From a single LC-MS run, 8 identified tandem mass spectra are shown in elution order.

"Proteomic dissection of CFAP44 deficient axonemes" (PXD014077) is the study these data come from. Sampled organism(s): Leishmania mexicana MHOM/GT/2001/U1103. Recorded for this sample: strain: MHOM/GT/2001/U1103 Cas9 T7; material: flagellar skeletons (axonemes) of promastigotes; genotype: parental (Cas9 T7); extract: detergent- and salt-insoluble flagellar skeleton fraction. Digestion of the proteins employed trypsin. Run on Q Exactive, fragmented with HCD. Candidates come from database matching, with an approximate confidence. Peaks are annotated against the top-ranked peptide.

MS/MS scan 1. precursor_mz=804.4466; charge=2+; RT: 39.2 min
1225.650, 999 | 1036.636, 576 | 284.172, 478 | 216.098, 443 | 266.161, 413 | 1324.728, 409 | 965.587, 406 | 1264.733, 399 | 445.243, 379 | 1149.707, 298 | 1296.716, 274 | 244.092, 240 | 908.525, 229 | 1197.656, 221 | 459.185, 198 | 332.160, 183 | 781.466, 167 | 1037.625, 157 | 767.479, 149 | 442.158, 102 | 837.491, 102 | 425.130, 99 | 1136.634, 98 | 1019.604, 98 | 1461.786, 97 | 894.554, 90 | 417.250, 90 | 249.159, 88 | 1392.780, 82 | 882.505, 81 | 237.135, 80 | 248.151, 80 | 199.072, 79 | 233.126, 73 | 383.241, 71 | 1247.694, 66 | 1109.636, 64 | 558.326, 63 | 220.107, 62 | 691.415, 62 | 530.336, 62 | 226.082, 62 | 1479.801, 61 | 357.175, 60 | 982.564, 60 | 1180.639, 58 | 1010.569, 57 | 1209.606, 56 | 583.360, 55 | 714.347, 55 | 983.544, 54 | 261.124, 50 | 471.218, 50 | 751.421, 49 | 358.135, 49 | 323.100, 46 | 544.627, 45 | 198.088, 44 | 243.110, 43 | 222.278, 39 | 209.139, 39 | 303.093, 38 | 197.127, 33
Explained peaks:
284.172 y2
383.241 y3
781.466 y6
894.554 y7
965.587 y8
1036.636 y9
1149.707 y10
1264.733 y11
1392.780 y12
216.098 b2
459.185 b4
714.347 b7
983.544 b9
1225.650 b11
1324.728 b12
1461.786 b13
266.161 y2-H2O
1019.604 y9-NH3
1247.694 y11-NH3
198.088 b2-H2O
199.072 b2-NH3
442.158 b4-NH3
1197.656 a11
209.139 internal VH-CO
237.135 internal VH
243.110 internal NQ
244.092 internal QD
357.175 internal QDL
358.135 internal NQD
471.218 internal NQDL
Candidates:
1. TNQDLAALRLEVHK (prob. 99%)
Explained intensity: 67%

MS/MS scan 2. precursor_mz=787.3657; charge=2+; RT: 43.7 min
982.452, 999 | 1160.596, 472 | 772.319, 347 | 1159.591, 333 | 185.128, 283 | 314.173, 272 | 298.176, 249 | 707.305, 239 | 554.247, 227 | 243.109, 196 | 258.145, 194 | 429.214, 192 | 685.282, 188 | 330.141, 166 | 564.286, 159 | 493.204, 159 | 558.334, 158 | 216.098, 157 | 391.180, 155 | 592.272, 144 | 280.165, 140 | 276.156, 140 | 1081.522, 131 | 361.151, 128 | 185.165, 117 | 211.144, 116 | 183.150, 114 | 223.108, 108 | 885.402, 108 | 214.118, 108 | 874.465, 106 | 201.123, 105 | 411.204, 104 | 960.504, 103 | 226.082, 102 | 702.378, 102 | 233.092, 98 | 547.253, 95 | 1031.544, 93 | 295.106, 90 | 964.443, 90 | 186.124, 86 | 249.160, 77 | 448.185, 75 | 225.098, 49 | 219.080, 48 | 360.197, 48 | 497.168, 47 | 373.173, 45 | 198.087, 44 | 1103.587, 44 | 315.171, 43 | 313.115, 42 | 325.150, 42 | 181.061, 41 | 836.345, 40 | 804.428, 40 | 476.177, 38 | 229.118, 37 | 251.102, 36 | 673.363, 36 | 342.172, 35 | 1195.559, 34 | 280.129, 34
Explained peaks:
276.156 y2
391.180 y3
554.247 y4
685.282 y5
772.319 y6
885.402 y7
982.452 y8
1081.522 y9
1195.559 y10
251.102 b2
493.204 b4
592.272 b5
258.145 y2-H2O
373.173 y3-H2O
964.443 y8-H2O
233.092 b2-H2O
361.151 b3-H2O
476.177 b4-NH3
223.108 a2
280.165 internal PLS-H2O
298.176 internal PLS
330.141 internal SQN
429.214 internal PLSM
497.168 internal SMYD
707.305 internal PLSMYD
Candidates:
1. YSQNVPLSMYDEK (prob. 99%)
Explained intensity: 51%
Taxon: Leishmania mexicana
Probably co-isolated: ALEVPSTATPSEITR (2+), giving b2 185.128, b3 314.173, y6 702.378, y8 874.465, y11 1159.591

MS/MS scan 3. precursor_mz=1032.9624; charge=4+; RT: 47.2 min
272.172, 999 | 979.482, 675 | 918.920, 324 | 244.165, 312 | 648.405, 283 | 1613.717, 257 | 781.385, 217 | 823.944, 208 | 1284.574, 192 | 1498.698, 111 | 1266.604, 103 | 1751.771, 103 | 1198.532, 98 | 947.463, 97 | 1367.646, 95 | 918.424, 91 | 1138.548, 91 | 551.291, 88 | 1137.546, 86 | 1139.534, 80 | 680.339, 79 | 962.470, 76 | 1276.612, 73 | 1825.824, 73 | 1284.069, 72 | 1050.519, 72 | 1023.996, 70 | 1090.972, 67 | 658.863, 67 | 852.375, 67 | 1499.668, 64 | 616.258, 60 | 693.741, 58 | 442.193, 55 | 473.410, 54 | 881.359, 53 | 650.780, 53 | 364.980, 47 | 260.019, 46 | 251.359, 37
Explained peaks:
551.291 y4
680.339 y5
781.385 y6
979.482 y8
1050.519 y9
1137.546 y10
1266.604 y11
1367.646 y12
1498.698 y13
1613.717 y14
1198.532 y22++
616.258 b5
962.470 y8-NH3
1138.548 y10 iso1
Candidates:
1. NKEEDGSVGATQM[Oxidation]SIGLTDTADAAHDMTESAPTTEVYNR (prob. 90%)
Explained intensity: 37%
Taxon: Leishmania mexicana

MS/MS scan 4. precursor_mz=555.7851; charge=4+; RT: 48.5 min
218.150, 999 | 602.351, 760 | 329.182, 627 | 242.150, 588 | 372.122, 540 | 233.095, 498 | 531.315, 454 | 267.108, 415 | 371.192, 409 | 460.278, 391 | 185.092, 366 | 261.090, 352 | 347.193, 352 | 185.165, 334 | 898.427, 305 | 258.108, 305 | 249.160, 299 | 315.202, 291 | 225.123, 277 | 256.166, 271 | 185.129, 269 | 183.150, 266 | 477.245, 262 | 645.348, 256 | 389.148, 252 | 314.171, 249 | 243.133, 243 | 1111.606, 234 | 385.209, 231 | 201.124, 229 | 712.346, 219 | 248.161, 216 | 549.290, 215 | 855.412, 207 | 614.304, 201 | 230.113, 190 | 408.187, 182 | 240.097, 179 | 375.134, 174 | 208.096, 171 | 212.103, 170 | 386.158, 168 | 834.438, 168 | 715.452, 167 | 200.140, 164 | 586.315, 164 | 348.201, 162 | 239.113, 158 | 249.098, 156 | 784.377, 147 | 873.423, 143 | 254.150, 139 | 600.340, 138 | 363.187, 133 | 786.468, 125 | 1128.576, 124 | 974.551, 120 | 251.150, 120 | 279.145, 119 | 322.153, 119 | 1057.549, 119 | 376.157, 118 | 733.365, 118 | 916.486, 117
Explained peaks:
218.150 y2
347.193 y3
460.278 y4
531.315 y5
602.351 y6
786.468 y8
974.551 y10
1111.606 y11
242.150 b2
371.192 b3
200.140 y2-H2O
201.124 y2-NH3
329.182 y3-H2O
225.123 b2-NH3
256.166 internal ALA
314.171 internal ALE
348.201 internal PIH
385.209 internal AALE
389.148 internal QEM
477.245 internal PIHE
614.304 internal PIHEH
Candidates:
1. IQEMMPIHEHTSALAALEAK (prob. 99%)
Explained intensity: 44%
Taxon: Leishmania mexicana

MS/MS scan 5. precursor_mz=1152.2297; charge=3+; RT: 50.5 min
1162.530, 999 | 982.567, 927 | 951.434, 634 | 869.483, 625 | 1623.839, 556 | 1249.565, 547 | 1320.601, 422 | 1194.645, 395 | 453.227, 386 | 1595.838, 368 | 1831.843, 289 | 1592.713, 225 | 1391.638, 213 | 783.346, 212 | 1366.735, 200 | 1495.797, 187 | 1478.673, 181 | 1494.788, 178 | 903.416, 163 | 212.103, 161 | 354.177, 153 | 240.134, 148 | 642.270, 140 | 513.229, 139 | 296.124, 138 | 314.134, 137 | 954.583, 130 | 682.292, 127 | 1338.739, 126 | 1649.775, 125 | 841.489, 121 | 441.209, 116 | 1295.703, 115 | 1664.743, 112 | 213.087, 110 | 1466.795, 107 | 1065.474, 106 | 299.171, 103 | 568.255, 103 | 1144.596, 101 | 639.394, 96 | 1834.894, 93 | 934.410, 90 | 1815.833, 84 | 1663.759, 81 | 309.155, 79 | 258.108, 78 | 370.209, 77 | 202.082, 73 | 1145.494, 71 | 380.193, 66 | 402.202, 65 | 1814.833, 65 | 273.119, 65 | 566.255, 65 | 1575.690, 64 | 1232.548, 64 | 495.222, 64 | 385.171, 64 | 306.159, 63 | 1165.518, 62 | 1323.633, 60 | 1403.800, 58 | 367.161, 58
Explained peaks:
306.159 y2
453.227 y3
568.255 y4
682.292 y5
783.346 y6
951.434 y8
1065.474 y9
1162.530 y10
1249.565 y11
1320.601 y12
1391.638 y13
1478.673 y14
1592.713 y15
1663.759 y16
1831.843 y18
299.171 b3
370.209 b4
639.394 b6
869.483 b8
982.567 b9
1194.645 b11
1295.703 b12
1366.735 b13
1494.788 b14
1623.839 b15
934.410 y8-NH3
1145.494 y10-NH3
1232.548 y11-NH3
1575.690 y15-NH3
841.489 a8
1338.739 a13
1466.795 a14
1595.838 a15
202.082 internal NS
212.103 internal PN
213.087 internal PD
240.134 internal PAA
258.108 internal QE
273.119 internal ANS
296.124 internal PDT-H2O
309.155 internal PNP
314.134 internal PDT
354.177 internal PAAN
380.193 internal PNPA
385.171 internal PDTA
441.209 internal PAANS
513.229 internal PDTAQ
642.270 internal PDTAQE
1495.797 b14 iso1
Candidates:
1. AVQALRTELPDTAQEPAANSAASPNPATNDFMR (prob. 99%)
Explained intensity: 89%
Taxon: Leishmania mexicana

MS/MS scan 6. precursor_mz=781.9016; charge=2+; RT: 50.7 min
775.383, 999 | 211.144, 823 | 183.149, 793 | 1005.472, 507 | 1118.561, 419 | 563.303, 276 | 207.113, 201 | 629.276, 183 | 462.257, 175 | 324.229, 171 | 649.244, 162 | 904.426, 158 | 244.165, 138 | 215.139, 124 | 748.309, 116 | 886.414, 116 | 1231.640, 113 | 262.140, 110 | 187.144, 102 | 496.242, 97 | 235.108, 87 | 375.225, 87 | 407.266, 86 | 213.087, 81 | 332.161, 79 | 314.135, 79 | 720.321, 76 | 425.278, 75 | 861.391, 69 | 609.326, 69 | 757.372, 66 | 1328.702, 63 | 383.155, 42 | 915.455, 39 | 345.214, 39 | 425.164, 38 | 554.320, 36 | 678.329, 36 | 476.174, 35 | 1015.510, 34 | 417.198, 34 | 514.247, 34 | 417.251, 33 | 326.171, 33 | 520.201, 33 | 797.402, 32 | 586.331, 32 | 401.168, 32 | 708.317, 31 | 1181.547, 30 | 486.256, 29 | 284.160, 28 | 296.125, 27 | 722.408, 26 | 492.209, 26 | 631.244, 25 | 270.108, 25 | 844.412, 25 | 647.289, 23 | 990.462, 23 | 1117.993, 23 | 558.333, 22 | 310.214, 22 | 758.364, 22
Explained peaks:
262.140 y2
375.225 y3
462.257 y4
563.303 y5
678.329 y6
775.383 y7
904.426 y8
1005.472 y9
1118.561 y10
1231.640 y11
1328.702 y12
235.108 b2
332.161 b3
558.333 b5
757.372 y7-H2O
758.364 y7-NH3
886.414 y8-H2O
207.113 a2
183.149 internal PL-CO
187.144 internal LT-CO
211.144 internal PL
213.087 internal PD
215.139 internal LT
296.125 internal PDT-H2O
314.135 internal PDT
324.229 internal PLL
401.168 internal PDTS
417.198 internal DTSL
425.278 internal PLLT
554.320 internal PLLTE
629.276 internal PDTSLD
Candidates:
1. YAPLLTEPDTSLDK (prob. 99%)
Explained intensity: 80%
Taxon: Leishmania mexicana

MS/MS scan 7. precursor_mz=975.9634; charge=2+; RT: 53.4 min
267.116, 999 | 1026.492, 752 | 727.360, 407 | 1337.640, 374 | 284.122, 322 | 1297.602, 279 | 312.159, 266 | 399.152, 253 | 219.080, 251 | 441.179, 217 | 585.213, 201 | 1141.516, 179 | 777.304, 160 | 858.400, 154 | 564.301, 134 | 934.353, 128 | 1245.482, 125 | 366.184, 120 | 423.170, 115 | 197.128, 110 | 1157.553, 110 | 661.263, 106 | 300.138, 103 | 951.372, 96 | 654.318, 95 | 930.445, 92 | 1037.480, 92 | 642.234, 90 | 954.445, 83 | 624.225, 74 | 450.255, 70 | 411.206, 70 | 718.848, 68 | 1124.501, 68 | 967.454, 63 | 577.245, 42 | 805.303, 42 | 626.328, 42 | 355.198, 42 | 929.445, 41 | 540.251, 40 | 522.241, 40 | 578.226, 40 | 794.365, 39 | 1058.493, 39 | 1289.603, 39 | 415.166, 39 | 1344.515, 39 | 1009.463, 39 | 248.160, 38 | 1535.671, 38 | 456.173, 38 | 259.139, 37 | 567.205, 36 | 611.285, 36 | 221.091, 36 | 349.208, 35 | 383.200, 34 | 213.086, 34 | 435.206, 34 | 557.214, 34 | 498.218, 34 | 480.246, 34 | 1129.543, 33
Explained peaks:
794.365 y6
1037.480 y9
1297.602 y11
727.360 y12++
383.200 b4
498.218 b5
654.318 b6
1058.493 b10
1157.553 b11
259.139 y2-NH3
718.848 y12-NH3++
355.198 a4
626.328 a6
967.454 precursor-NH3++
Candidates:
1. [Gln->pyro-Glu]-QGTLDRPYSGVMNC[Carbamidomethyl]LTR (prob. 90%)
Explained intensity: 17%

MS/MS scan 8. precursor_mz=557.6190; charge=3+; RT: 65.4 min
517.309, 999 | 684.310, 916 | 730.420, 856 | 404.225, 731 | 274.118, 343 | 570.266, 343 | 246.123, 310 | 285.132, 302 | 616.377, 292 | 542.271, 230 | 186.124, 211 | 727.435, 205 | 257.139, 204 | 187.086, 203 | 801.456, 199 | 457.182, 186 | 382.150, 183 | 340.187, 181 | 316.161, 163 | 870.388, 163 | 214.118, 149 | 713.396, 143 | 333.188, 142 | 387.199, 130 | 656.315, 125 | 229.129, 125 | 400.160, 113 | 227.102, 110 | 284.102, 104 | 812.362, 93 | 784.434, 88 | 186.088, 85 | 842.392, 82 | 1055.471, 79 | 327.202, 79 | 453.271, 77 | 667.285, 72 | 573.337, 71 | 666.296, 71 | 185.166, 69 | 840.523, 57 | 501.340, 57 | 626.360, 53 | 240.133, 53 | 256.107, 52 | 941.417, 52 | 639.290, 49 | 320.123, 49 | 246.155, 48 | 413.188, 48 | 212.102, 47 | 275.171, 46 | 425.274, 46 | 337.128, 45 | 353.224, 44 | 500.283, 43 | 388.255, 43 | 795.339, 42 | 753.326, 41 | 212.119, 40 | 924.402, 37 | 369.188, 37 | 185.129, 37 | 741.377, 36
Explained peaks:
246.155 y2
333.188 y3
404.225 y4
517.309 y5
616.377 y6
730.420 y7
801.456 y8
285.132 b2
400.160 b3
457.182 b4
570.266 b5
684.310 b6
870.388 b7
941.417 b8
1055.471 b9
229.129 y2-NH3
316.161 y3-NH3
387.199 y4-NH3
500.283 y5-NH3
713.396 y7-NH3
784.434 y8-NH3
382.150 b3-H2O
666.296 b6-H2O
667.285 b6-NH3
924.402 b8-NH3
257.139 a2
542.271 a5
656.315 a6
842.392 a7
185.129 internal IA
186.088 internal AN
186.124 internal NV-CO
214.118 internal NV
320.123 internal FDG
327.202 internal NVI
Candidates:
1. HFDGLNWANVIASAR (prob. 99%)
Explained intensity: 75%
Taxon: Leishmania mexicana